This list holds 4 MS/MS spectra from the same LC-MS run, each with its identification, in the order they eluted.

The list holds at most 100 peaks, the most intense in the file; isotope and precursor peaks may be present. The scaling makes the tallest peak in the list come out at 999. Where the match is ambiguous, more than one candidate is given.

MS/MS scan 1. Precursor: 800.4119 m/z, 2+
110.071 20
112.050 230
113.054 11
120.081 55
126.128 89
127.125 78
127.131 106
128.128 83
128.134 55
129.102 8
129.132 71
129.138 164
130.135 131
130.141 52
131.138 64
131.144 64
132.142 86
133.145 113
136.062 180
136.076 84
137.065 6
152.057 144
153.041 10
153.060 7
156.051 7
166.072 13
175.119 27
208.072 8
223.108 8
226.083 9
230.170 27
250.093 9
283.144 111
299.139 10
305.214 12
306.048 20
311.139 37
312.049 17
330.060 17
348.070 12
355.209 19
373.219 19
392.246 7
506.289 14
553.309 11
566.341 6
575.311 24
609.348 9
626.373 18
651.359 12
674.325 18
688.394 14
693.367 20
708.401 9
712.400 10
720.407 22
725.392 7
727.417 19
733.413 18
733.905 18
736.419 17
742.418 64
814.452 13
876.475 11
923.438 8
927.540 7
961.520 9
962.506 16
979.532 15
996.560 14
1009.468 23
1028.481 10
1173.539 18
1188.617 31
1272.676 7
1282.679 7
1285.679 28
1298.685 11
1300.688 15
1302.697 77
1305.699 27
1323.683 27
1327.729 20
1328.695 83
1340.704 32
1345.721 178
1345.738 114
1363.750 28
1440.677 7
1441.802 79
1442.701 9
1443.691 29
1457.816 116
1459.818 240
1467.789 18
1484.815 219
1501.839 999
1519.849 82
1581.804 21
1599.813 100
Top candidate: (+304.21)-SNS(+79.97)LSTPRPTR (85%)
Modifications: a TMTpro tag on the N-terminus and phosphorylation on S3; Theoretical neutral mass: 1598.8102 Da; Precursor neutral mass: 1598.809 Da
Ions assigned:
129.138 reporter ion
130.135 reporter ion
133.145 reporter ion
127.131 reporter ion
1599.813 precursor
126.128 reporter ion
132.142 reporter ion
128.128 reporter ion
127.125 reporter ion
129.132 reporter ion
131.138 reporter ion
131.144 reporter ion
128.134 reporter ion
130.141 reporter ion
175.119 y1
575.311 b3-H3PO4
1327.729 b10-H3PO4
355.209 y3-H2O
727.417 y6
373.219 y3
626.373 y5
996.560 y9-H3PO4
506.289 b2
688.394 b4-H3PO4
814.452 y7
305.214 cleaved tag
876.475 b6-H3PO4
609.348 y5-NH3
927.540 y8
392.246 b1

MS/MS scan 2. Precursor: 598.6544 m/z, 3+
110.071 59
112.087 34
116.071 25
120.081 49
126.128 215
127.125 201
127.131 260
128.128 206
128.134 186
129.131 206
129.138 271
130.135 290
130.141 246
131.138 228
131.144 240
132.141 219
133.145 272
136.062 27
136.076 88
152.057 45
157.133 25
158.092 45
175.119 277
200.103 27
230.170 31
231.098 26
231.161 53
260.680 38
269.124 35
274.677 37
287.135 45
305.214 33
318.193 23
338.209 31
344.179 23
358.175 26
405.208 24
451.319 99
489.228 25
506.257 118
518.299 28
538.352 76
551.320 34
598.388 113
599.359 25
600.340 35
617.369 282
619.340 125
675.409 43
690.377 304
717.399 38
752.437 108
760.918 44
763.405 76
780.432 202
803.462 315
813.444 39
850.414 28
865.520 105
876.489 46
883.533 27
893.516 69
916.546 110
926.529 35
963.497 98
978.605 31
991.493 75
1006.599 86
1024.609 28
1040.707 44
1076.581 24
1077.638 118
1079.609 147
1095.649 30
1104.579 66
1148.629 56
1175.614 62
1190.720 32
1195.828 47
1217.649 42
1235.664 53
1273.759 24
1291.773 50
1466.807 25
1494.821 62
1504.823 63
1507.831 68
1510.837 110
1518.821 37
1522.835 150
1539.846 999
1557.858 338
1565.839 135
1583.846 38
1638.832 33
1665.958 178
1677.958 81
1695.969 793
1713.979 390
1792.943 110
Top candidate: (+304.21)-RSS(+79.97)YLLAITTER (95%)
Modifications: a TMTpro tag on the N-terminus and phosphorylation on S3; Theoretical neutral mass: 1792.9409 Da; Protein match: Rho GTPase activating protein 23 (Arhgap23, F1M2D4); Precursor neutral mass: 1792.941 Da
Ions assigned:
803.462 y7
690.377 y6
130.135 reporter ion
617.369 b3-H3PO4
175.119 y1
133.145 reporter ion
129.138 reporter ion
127.131 reporter ion
130.141 reporter ion
131.144 reporter ion
131.138 reporter ion
132.141 reporter ion
126.128 reporter ion
129.131 reporter ion
128.128 reporter ion
780.432 b4-H3PO4
127.125 reporter ion
128.134 reporter ion
1079.609 y9
619.340 y5
506.257 y4
1077.638 b7-H3PO4
916.546 y8
963.497 a5
136.076 Y immonium
1006.599 b6-H3PO4
991.493 b5
893.516 b5-H3PO4
1104.579 b6
1175.614 b7
1148.629 y10-H3PO4
1235.664 y11-H3PO4
231.161 b1++
1291.773 b9-H3PO4
158.092 y1-NH3
287.135 y2-NH3
274.677 b2++
112.087 R-NH3 immonium
305.214 cleaved tag
1190.720 b8-H3PO4
358.175 b3++
489.228 y4-NH3
1076.581 a6
405.208 y3

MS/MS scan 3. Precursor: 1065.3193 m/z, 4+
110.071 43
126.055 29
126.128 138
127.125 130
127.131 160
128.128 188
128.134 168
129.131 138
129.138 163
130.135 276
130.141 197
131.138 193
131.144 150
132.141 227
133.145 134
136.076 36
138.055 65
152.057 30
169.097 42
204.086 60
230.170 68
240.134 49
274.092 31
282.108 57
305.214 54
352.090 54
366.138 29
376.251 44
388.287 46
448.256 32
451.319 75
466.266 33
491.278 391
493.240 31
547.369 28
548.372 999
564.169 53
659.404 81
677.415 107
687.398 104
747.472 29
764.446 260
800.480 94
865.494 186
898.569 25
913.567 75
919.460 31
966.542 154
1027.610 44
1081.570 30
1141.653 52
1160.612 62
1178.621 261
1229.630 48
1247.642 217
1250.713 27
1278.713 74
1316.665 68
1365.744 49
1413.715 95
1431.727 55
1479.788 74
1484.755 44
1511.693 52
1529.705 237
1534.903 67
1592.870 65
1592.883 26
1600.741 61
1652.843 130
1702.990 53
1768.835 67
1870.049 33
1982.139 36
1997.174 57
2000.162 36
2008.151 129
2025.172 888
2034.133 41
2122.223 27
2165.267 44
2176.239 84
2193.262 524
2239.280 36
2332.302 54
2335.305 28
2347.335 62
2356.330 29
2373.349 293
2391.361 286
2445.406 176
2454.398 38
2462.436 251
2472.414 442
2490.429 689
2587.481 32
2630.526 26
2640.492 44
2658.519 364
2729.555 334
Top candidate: (+304.21)-ADPVLLNNHSNLK(+304.21)PAPTVPAAPSS(+79.97)PDTTSEPK(+304.21) (95%)
Modifications: a TMTpro tag on the N-terminus, a TMTpro tag on K13, phosphorylation on S24 and a TMTpro tag on K32; Theoretical neutral mass: 4257.2504 Da; Protein match: Cell cycle exit and neuronal differentiation protein 1 (Cend1, Q5FVI4); Precursor neutral mass: 4257.248 Da
Ions assigned:
548.372 y2
2025.172 b13
2490.429 b18
2193.262 b15
2472.414 b18-H2O
491.278 b2
2658.519 b20
2729.555 b21
2373.349 b17-H2O
2391.361 b17
130.135 reporter ion
1178.621 y8
764.446 y4
2462.436 a18
1529.705 y11
132.141 reporter ion
1247.642 y9-H3PO4
130.141 reporter ion
131.138 reporter ion
128.128 reporter ion
865.494 y5
128.134 reporter ion
129.138 reporter ion
127.131 reporter ion
966.542 y6
131.144 reporter ion
129.131 reporter ion
126.128 reporter ion
133.145 reporter ion
127.125 reporter ion
2008.151 b13-NH3
677.415 y3
687.398 b4
800.480 b5
2176.239 b15-NH3
659.404 y3-H2O
913.567 b6
451.319 y1
1278.713 b9
1479.788 b11
1768.835 y14
1592.870 b12
1160.612 y8-H2O
1600.741 y12
1997.174 a13
1431.727 y11-H3PO4
352.090 int(PSS(+79.97))
305.214 cleaved tag
564.169 int(PSS(+79.97)PD)
1511.693 y11-H2O
1141.653 b8
1365.744 b10
240.134 int(PAA)
1027.610 b7
2165.267 a15
2640.492 b20-H2O
376.251 b1
110.071 H immonium
169.097 int(PA)
466.266 int(PAPTV)
2587.481 b19
1081.570 y7
747.472 int(SNLK(+304.21))
2122.223 b14
1250.713 a9
2630.526 a20

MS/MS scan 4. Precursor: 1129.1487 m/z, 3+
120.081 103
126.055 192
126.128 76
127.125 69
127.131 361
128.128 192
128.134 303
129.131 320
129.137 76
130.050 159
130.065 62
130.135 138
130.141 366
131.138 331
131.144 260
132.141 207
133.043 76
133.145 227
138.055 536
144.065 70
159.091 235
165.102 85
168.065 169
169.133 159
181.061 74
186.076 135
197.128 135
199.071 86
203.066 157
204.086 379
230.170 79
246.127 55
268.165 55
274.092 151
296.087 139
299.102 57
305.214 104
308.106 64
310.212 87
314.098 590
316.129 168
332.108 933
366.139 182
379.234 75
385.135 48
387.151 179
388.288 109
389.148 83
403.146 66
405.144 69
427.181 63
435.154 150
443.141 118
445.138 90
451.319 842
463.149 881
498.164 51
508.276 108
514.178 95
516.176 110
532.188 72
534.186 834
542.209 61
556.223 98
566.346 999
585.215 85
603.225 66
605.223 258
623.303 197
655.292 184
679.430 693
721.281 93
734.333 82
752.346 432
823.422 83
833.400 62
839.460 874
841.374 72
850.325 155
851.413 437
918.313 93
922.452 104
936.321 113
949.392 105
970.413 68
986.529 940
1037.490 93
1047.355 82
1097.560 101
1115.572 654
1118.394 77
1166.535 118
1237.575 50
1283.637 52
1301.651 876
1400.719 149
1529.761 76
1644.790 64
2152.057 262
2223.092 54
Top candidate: (+42.01)-SSDMAADDTEAPVLS(+79.97)EDEVWEFC(+57.02)LDK(+304.21) (90%) / (+42.01)-SSDMAADDT(+79.97)EAPVLSEDEVWEFC(+57.02)LDK(+304.21) (5%)
Modifications: acetylation on the N-terminus, phosphorylation on S15, carbamidomethylation on C23 and a TMTpro tag on K26; Theoretical neutral mass: 3384.4263 Da; Precursor neutral mass: 3384.424 Da
Ions assigned, assuming the first:
566.346 y2
986.529 y5
332.108 b3
463.149 b4
1301.651 y7
839.460 y4
451.319 y1
534.186 b5
679.430 y3
1115.572 y6
314.098 b3-H2O
130.141 reporter ion
127.131 reporter ion
131.138 reporter ion
129.131 reporter ion
128.134 reporter ion
2152.057 y15-H3PO4
131.144 reporter ion
605.223 b6
159.091 W immonium
133.145 reporter ion
132.141 reporter ion
128.128 reporter ion
316.129 int(WE)
169.133 int(PV-CO)
203.066 int(SD)
435.154 a4
1400.719 y8
130.135 reporter ion
197.128 int(PV)
936.321 b9
516.176 b5-H2O
305.214 cleaved tag
120.081 F immonium
1097.560 y6-H2O
918.313 b9-H2O
721.281 int(PVLS(+79.97)ED)
445.138 b4-H2O
310.212 int(PVL)
199.071 b2-H2O
389.148 int(C(+57.02)LD)
1047.355 b10-H2O
1118.394 b11-H2O
126.128 reporter ion
1529.761 y9
133.043 C(cam) immonium
129.137 reporter ion
127.125 reporter ion
405.144 int(SDMA)
403.146 int(ADDT)
308.106 int(FC(+57.02))
1644.790 y10
268.165 int(APV)
2223.092 y16-H3PO4
1283.637 y7-H2O

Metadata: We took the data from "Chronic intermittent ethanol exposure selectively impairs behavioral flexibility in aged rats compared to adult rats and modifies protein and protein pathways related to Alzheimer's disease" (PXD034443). Origin (species): Rattus norvegicus. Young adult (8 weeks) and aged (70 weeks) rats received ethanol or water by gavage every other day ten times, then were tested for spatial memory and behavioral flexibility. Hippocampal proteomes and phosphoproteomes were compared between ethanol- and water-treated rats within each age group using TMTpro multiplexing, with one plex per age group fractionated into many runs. Sample conditions: material: hippocampus; time: young adult (8 weeks old at start); extract: phosphopeptide enrichment; tmt mix: ethanol gavage and water gavage rats; fraction: 10. Peptides were produced with trypsin as the protease. Instrument of acquisition: Q Exactive HF.